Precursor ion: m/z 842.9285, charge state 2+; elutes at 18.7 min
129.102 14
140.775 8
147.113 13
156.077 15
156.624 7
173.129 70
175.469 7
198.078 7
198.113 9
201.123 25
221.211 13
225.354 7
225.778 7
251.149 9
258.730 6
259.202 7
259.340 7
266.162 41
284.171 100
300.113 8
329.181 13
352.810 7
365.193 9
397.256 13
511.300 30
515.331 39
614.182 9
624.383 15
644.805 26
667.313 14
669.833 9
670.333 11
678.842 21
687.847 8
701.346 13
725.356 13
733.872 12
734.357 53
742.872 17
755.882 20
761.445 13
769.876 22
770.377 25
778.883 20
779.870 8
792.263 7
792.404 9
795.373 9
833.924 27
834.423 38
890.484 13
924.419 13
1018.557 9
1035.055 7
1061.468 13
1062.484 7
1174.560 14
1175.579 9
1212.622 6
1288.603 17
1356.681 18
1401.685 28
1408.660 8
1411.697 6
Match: TVQGSGHQEHINIHK [confident, 99%]
Monoisotopic mass: 1683.8441 Da | Cleavages seen: 12 of 14 | Source protein: Src substrate cortactin (CTTN, Q14247) | Precursor neutral mass: 1683.842 Da | Order not shown by the fragments: G4-S5, G6-H7
Peaks accounted for: 284.171 -> y2, 173.129 -> a2, 734.357 -> y13-NH3++, 266.162 -> y2-H2O, 834.423 -> precursor-NH3++, 511.300 -> y4, 1401.685 -> b13, 833.924 -> precursor-H2O++, 644.805 -> b12++, 770.377 -> b14++ isotope, 201.123 -> b2, 769.876 -> b14++, 678.842 -> y12++, 1356.681 -> y12, 1288.603 -> b12, 742.872 -> y13++, 624.383 -> y5, 1174.560 -> b11, 667.313 -> b7, 129.102 -> y1-H2O, 701.346 -> b13++, 890.484 -> y7, 329.181 -> b3, 924.419 -> b9, 397.256 -> y3, 761.445 -> y6, 147.113 -> y1, 1061.468 -> b10, 733.872 -> y13-H2O++, 670.333 -> y12-NH3++, 795.373 -> b8, 669.833 -> y12-H2O++, 251.149 -> internal-HI, 792.404 -> y14++, 365.193 -> internal-HIN, 1212.622 -> y10

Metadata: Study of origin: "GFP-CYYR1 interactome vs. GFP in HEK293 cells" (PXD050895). The sample derives from Homo sapiens. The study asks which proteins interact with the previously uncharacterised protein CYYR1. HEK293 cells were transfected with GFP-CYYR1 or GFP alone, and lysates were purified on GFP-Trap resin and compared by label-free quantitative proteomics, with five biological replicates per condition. Experimental condition: strain: HEK293; material: cell lysate; extract: GFP-Trap affinity pull-down. The enzyme used for digestion was trypsin. MS instrument: Q Exactive HF-X | fragmentation: HCD.